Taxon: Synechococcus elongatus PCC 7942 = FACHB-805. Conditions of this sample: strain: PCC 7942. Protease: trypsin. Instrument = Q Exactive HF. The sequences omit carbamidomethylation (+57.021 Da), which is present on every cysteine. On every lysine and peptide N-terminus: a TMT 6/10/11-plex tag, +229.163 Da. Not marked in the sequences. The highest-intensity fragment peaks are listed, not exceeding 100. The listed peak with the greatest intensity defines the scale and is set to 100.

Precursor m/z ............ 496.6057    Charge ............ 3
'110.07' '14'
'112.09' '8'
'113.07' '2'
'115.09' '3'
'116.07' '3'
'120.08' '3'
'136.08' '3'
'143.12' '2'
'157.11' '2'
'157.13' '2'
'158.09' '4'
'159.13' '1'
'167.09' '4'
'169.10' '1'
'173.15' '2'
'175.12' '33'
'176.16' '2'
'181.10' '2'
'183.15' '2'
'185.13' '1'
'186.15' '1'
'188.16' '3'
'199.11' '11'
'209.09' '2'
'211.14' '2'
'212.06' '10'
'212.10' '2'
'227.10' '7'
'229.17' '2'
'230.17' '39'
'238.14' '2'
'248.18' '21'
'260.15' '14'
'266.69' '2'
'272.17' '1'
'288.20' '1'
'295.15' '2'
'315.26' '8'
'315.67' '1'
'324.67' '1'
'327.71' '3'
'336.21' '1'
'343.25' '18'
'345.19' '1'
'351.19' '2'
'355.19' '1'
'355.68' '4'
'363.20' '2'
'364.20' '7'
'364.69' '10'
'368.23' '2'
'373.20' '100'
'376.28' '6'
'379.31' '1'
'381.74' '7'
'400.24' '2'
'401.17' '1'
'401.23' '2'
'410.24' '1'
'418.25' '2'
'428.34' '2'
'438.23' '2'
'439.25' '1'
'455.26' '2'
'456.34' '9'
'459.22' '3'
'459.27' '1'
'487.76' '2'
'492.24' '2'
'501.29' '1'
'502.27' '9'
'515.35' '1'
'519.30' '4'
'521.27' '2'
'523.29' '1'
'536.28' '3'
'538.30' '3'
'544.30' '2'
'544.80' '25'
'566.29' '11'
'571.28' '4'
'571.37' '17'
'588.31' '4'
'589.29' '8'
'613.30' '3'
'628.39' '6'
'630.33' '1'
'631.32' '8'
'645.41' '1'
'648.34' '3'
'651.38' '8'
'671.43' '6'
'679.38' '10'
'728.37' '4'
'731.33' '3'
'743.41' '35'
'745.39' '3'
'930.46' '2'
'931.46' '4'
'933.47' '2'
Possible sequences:
1. LIDGDPETSRR | 99%
Mods: only the fixed ones | Calculated monoisotopic mass: 1486.7943 Da | Bond coverage: 9 of 10 | From protein: FHA domain containing protein (Synpcc7942_0565, Q31QS2)
Annotation: imm. R-NH3 = 112.09; y1-H2O = 157.11; y1-NH3 = 158.09; y1 = 175.12; int(PE-CO) = 199.11; int(PE-H2O) = 209.09; int(PE) = 227.10; whole tag = 230.17; y4²⁺ = 260.15; a1 = 315.26; y5-H2O²⁺ = 315.67; y5²⁺ = 324.67; b1 = 343.25; int(TSR) = 345.19; y6-H2O²⁺ = 364.20; y6-NH3²⁺ = 364.69; y6²⁺ = 373.20; int(IDGD) = 401.17; y3-NH3 = 401.23; y3 = 418.25; a2 = 428.34; b2 = 456.34; y8²⁺ = 459.22; y4-H2O = 501.29; y4-NH3 = 502.27; y4 = 519.30; int(PETSR) = 571.28; b3 = 571.37; b4 = 628.39; y5-H2O = 630.33; y5-NH3 = 631.32; y5 = 648.34; y6-NH3 = 728.37; b5 = 743.41; y6 = 745.39